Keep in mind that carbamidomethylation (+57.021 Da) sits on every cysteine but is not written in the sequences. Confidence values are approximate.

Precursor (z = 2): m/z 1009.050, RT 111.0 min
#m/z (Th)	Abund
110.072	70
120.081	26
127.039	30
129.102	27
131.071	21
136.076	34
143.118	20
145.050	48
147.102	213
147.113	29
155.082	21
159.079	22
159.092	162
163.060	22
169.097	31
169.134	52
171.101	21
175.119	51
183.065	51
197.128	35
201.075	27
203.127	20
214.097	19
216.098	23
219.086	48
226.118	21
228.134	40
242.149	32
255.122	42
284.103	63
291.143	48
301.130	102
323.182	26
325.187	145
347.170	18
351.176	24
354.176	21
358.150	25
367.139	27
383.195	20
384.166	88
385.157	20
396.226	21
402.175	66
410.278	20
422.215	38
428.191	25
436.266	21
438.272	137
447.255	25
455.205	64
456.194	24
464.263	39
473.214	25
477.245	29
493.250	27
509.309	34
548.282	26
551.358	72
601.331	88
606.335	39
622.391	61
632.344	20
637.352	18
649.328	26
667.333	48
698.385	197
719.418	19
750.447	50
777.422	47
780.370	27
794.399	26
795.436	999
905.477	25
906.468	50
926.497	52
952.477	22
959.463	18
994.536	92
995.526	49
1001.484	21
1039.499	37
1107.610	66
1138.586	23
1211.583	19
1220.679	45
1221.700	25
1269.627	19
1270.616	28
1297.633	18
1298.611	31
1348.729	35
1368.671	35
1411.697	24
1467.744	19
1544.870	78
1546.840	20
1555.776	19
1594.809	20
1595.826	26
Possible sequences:
#1 WNTAPVQLIAQPPPGGAATK 99%
Modifications: none
Formula: C92H145N25O26
Calculated monoisotopic mass: 2016.0793 Da
Explained intensity: 60%
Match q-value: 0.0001
From protein: adenylate kinase (CHLRE_12g519950v5, A0A2K3D425)
Protein positions: 2317-2336
Explained peaks: y1-H2O 129.102, y1 147.113, int. PG 155.082, imm W 159.092, int. AP 169.097, int. PV-CO 169.134, int. PV 197.128, int. NT 216.098, int. QP 226.118, int. VQ 228.134, int. QL 242.149, b2-NH3 284.103, b2 301.130, int. PVQ 325.187, int. PGGAA 354.176, b3-H2O 384.166, int. APVQ 396.226, b3 402.175, int. PVQL 438.272, y5 447.255, b4-H2O 455.205, b4-NH3 456.194, b4 473.214, int. PPPGGA 477.245, int. PVQLI 551.358, y7 601.331, int. PVQLIA 622.391, y8 698.385, y9-H2O 777.422, b7-NH3 780.370, y9 795.436, y10-H2O 905.477, y10-NH3 906.468, y11 994.536, y12 1107.610, y16 1544.870

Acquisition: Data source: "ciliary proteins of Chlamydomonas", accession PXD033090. Sample source (organism): Chlamydomonas reinhardtii. Experimental condition: strain: 21gr (CC-1690, mt+); genotype: wild type; material: cilia. The digesting enzyme was trypsin. Spectra were acquired by HCD fragmentation; the instrument was Q Exactive HF.